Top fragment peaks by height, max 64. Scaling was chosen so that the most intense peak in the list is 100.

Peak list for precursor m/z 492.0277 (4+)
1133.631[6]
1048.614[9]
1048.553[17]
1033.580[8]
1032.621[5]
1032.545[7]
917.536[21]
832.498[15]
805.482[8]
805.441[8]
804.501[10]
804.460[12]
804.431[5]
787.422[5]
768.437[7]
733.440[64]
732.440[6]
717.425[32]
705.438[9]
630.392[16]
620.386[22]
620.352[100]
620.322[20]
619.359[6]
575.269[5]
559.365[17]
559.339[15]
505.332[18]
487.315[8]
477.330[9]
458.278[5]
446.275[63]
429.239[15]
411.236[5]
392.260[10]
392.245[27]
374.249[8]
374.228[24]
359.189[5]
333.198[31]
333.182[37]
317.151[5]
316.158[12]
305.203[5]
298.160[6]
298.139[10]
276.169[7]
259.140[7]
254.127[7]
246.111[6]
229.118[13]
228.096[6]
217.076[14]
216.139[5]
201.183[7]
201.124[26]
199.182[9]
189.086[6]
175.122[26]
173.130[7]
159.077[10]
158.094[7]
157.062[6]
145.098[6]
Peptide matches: {"[iTRAQ8plex]-SLDLVTDLSSALLGTR": "confident, 99%"}
Bonds covered: 14 of 15
Observed mass: 1964.082 Da
Stretches of unproven order: T6-D7
Peak assignments:
  158.094 y(1)-NH3
  159.077 internal SA
  173.130 internal VT-CO
  175.122 y(1)
  201.124 internal VT
  228.096 internal SSA-H2O
  229.118 internal LD
  246.111 internal SSA
  259.140 y(2)-NH3
  276.169 y(2)
  316.158 y(3)-NH3
  333.182 y(3)
  392.245 b(1)
  429.239 y(4)-NH3
  446.275 y(4)
  477.330 a(2)
  487.315 b(2)-H2O
  505.332 b(2)
  559.365 y(5)
  620.352 b(3)
  630.392 y(6)
  717.425 y(7)
  733.440 b(4)
  787.422 y(8)-NH3
  804.460 y(8)
  832.498 b(5)
  917.536 y(9)
  1133.631 y(11)

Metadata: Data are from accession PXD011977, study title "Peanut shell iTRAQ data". The sample originates from Arachis hypogaea. For digestion, trypsin was used. The spectra were recorded on TripleTOF 5600.